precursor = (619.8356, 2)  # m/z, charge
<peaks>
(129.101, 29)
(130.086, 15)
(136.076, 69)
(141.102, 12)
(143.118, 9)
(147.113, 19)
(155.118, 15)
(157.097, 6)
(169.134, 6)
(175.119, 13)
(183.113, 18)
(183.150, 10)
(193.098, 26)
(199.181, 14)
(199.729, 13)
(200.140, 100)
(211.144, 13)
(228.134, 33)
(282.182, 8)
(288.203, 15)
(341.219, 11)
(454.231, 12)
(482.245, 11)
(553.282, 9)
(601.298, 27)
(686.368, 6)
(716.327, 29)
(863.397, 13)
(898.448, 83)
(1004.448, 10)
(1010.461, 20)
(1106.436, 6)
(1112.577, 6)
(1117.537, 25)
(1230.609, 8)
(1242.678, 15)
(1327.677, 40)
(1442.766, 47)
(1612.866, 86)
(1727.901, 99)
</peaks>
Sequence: NLLPTFAGFMK
Confidence in the match: 99%
Molecular formula: C59H91N13O14S; Precursor error: +3.0 ppm; Share of listed intensity explained: 31%; Backbone bonds with an ion: 5 of 10; Order taken from the database: N1-L2, P4-F6, G8-M10
Peaks accounted for: a2 200.140, y8 898.448, b2 228.134, y1-H2O 129.101, y1 147.113, y1-NH3 130.086, b3 341.219, y4 482.245, y5 553.282

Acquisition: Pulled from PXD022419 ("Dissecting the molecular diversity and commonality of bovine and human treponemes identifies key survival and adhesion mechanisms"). Sample details: organism: Treponema phagedenis; material: cell pellet. Proteins were cut into peptides with trypsin. What were the spectra measured on? Q Exactive.